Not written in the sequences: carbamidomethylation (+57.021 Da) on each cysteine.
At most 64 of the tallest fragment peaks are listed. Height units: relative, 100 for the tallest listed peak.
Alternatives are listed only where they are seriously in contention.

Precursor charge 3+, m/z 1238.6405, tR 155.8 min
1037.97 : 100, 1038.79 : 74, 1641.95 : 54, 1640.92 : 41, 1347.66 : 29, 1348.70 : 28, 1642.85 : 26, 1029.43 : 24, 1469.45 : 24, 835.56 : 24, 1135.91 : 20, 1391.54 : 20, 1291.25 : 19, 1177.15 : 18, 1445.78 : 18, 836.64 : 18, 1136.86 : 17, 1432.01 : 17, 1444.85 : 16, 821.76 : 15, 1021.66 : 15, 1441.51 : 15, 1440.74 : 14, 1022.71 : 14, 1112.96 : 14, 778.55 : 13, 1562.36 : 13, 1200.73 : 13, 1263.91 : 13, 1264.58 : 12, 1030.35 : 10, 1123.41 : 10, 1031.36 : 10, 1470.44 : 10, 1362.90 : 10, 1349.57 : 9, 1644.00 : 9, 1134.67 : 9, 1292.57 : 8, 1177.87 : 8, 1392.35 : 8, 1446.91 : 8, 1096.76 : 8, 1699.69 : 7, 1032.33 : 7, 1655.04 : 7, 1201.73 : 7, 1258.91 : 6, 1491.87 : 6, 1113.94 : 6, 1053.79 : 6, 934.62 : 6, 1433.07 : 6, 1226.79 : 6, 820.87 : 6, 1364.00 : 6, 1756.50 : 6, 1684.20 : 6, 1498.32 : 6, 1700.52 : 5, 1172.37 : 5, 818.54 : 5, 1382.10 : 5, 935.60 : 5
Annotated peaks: y(7) = 778.55 | y(8) +G = 835.56 | y(9) +V = 934.62 | y(10) +S = 1021.66 | y(11) +L = 1134.67 | y(12) +E = 1263.91 | y(13) +V = 1362.90 | y(19)(2+) = 1037.97 | y(21)(2+) +PV = 1135.91 | b(10) = 1200.73 | b(12) +PF = 1444.85 | b(14) +PV = 1640.92 | b(19)(2+) = 1112.96 | b(23)(2+) = 1347.66 | b(25)(2+) +SV = 1440.74 | y(8)-NH3 = 818.54 | b(10)+i = 1201.73 | y(13)+i = 1364.00
Assignment: GGAYPPR(+28.03)YFYPFPVPPLLYQVELSVGGQQFNGK
Match probability: 25%

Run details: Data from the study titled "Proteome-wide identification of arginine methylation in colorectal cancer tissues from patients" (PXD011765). The sample is from Homo sapiens. Conditions of this sample: material: colon tumour tissue, pooled from 10 patients; clinical group: colorectal cancer stage II and III. Enzyme: trypsin. The mass spectrometer used was LTQ Orbitrap Velos, with CID as the fragmentation method. Fragment masses are of low resolution, good to about 0.5 m/z.